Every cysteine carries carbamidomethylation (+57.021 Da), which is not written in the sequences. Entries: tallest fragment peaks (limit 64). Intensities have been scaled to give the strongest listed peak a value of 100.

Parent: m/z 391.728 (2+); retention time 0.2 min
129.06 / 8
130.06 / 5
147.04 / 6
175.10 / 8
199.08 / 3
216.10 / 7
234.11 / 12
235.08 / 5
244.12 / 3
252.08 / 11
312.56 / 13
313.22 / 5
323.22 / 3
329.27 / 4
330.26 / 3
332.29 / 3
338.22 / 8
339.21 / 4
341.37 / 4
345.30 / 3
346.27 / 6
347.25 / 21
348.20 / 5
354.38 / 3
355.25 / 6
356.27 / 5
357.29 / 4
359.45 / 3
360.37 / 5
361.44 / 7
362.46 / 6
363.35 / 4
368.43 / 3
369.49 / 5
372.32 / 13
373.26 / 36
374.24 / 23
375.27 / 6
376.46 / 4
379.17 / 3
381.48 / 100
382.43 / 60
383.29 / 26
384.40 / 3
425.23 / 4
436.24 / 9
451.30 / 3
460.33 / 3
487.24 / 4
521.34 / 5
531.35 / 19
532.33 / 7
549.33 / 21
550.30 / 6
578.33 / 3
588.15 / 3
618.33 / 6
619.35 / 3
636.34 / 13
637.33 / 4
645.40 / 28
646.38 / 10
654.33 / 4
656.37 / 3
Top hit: HNALISK
Est. probability: 99%
Share of listed intensity explained: 29%
Backbone bonds with an ion: 6 of 6
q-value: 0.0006
Order not shown by the fragments: none
Explained peaks: 645.40 y6 | 549.33 b5 | 347.25 y3 | 531.35 y5 | 636.34 b6 | 234.11 y2 or b2-H2O | 252.08 b2 | 646.38 y6+i | 436.24 b4 | 129.06 y1-H2O | 216.10 y2-H2O | 147.04 y1 | 618.33 b6-H2O | 550.30 b5+i | 637.33 b6+i | 460.33 y4

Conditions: Proteins were subjected to digestion with trypsin. Instrument for these spectra: LTQ Orbitrap Velos. MS2 resolution: low (0.5 m/z tolerance).